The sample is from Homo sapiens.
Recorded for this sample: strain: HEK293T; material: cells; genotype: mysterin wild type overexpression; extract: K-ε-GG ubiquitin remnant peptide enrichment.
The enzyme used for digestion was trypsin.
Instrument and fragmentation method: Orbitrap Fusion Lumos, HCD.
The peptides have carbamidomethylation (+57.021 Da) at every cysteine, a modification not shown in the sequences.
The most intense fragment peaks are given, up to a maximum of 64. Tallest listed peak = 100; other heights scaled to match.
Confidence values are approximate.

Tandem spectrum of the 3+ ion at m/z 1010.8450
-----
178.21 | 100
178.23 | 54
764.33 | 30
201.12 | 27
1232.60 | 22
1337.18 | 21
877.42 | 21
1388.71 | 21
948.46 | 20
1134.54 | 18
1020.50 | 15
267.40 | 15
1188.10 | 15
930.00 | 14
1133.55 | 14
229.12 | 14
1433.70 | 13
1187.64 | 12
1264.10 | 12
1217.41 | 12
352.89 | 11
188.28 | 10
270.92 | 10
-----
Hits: {"DLEPTTPQEYILK(+114.04)GVVNAALGQEMGSR": "90%"}
PTMs: a diglycine remnant of ubiquitin on K13 | Formula: C130H212N36O45S | Calculated monoisotopic mass: 3029.5128 Da | Error: +0.1 ppm | Backbone bonds with an ion: 8 of 26 | Measured neutral mass: 3029.513 Da | Stretches of unproven order: D1-L2, P4-K13, G14-V15, N17-A18, G21-R27
Identified fragments: 764.33 [y7], 877.42 [y8], 948.46 [y9], 1133.55 [y11], 1232.60 [y12], 1388.71 [y14], 1337.18 [y24(2+)], 229.12 [b2], 201.12 [a2], 1134.54 [y11 isotope]